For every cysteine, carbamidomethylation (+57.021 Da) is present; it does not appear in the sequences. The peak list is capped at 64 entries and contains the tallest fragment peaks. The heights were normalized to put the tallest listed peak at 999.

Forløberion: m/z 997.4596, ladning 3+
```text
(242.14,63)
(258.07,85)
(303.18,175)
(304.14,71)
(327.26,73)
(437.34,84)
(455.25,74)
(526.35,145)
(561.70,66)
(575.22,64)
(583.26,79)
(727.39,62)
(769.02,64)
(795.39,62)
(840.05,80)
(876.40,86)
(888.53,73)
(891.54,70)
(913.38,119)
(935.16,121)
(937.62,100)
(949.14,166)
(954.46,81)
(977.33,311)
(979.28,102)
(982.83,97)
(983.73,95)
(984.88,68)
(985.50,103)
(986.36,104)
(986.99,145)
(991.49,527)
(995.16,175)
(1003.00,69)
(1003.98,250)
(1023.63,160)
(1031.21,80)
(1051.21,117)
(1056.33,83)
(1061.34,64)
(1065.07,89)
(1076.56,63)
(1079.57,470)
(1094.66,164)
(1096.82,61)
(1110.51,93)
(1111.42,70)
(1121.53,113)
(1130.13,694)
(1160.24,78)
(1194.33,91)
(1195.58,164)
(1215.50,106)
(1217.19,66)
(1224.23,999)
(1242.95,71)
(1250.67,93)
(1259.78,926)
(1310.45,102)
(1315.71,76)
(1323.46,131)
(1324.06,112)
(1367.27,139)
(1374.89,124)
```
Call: EGASQAGMTGFGAFRNNTVAFMQAQDQR [99%]
Formula: C125H192N40O42S2
Theoretical neutral mass: 2989.3559 Da
Mass error: +0.4 ppm
Share of listed intensity explained: 60%
Bond coverage: 13 of 27
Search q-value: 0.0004
Protein's organism: Caenorhabditis elegans
Order taken from the database: E1-A3, G12-A13, F14-A20, M22-D26, Q27-R28
Explained peaks: 258.07 (b3) | 303.18 (y2) | 327.26 (b4-H2O) | 455.25 (b5-H2O) | 526.35 (b6-H2O) | 727.39 (y6-H2O) | 876.40 (y7) | 913.38 (y15++) | 949.14 (y16++ or b19++) | 977.33 (y17++) | 991.49 (p-H2O+++) | 1023.63 (y8) | 1051.21 (y18++) | 1079.57 (y19++) | 1094.66 (y9 or b12) | 1130.13 (y20++) | 1195.58 (y21++) | 1224.23 (y22++) | 1250.67 (y23-H2O++) | 1259.78 (y23++) | 1324.06 (y24++) | 1367.27 (y25++)

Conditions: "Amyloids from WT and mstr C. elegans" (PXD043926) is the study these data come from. Organism: Caenorhabditis elegans. The sample: strain: N2; genotype: wild type; material: whole worms; time: young adult; extract: amyloid enrichment (water-recovered, NaCl-precipitated insoluble fraction). Digestion enzyme: trypsin. Mass spectrometer Orbitrap Fusion Lumos, fragmentation HCD. MS2 resolution: low (0.5 m/z tolerance).